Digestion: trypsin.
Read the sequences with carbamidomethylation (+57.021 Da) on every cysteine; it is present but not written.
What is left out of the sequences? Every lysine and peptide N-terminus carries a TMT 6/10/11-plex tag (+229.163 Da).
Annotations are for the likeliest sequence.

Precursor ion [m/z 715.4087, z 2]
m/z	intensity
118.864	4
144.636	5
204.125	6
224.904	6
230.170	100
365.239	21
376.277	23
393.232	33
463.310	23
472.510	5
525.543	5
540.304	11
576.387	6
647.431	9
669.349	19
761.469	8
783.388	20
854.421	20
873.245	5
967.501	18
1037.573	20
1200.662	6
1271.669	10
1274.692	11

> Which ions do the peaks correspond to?
376.277: y1 +K, 463.310: y2 +S, 576.387: y3 +L, 647.431: y4 +A, 761.469: y5 +N, 1037.573: y7 +FE, 393.232: b1 +Y, 540.304: b2 +F, 669.349: b3 +E, 783.388: b4 +N, 854.421: b5 +A, 967.501: b6 +L, 365.239: a1, 230.170: whole tag

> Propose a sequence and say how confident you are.
YFENALSK 0.99

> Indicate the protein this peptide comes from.
Calcium/calmodulin-dependent protein kinase type II subunit delta (CAMK2D, Q13557), residues 398 to 405.